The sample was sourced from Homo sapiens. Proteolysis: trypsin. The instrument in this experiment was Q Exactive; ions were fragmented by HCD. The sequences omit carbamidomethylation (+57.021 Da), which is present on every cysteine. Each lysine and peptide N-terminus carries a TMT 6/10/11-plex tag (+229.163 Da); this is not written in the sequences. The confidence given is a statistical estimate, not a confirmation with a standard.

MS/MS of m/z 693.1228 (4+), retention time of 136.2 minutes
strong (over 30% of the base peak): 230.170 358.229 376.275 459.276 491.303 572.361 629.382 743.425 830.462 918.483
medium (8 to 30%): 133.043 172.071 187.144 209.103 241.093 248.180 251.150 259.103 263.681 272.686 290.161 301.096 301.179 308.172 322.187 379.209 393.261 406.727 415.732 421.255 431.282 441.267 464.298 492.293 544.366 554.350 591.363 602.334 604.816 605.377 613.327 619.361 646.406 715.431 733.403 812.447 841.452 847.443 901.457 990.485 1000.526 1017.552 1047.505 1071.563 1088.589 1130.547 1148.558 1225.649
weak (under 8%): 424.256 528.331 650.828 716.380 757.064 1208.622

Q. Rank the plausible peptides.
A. {"QTIGNSCGTIGLIHAVANNQDK": "high, 99%"}

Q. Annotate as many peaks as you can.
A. 133.043 [imm(C(cam))] | 172.071 [internal GN] | 209.103 [internal HA] | 230.170 [intact tag] | 241.093 [internal GNS-H2O] | 251.150 [internal IH] | 259.103 [internal GNS] | 301.179 [y3-H2O 2+] | 308.172 [internal HAV] | 322.187 [internal IHA] | 358.229 [b1] | 376.275 [y1] | 379.209 [internal HAVA] | 421.255 [internal GLIH] | 431.282 [a2] | 441.267 [b2-H2O] | 459.276 [b2] | 491.303 [y2] | 544.366 [a3] | 554.350 [b3-H2O] | 572.361 [b3] | 602.334 [y3-NH3] | 604.816 [y9-NH3 2+] | 613.327 [y9 2+] | 619.361 [y3] | 629.382 [b4] | 715.431 [a5] | 716.380 [y4-NH3] | 733.403 [y4] | 743.425 [b5] | 812.447 [b6-H2O] | 830.462 [b6] | 841.452 [b14 2+] | 847.443 [y5] | 901.457 [y6-NH3] | 918.483 [y6] | 990.485 [b7] | 1000.526 [y7-NH3] | 1017.552 [y7] | 1047.505 [b8] | 1071.563 [y8-NH3] | 1088.589 [y8] | 1130.547 [b9-H2O] | 1148.558 [b9] | 1208.622 [y9-NH3] | 1225.649 [y9]

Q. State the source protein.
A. Ubiquitin carboxyl-terminal hydrolase isozyme L1 (UCHL1, P09936), residues 84 to 105.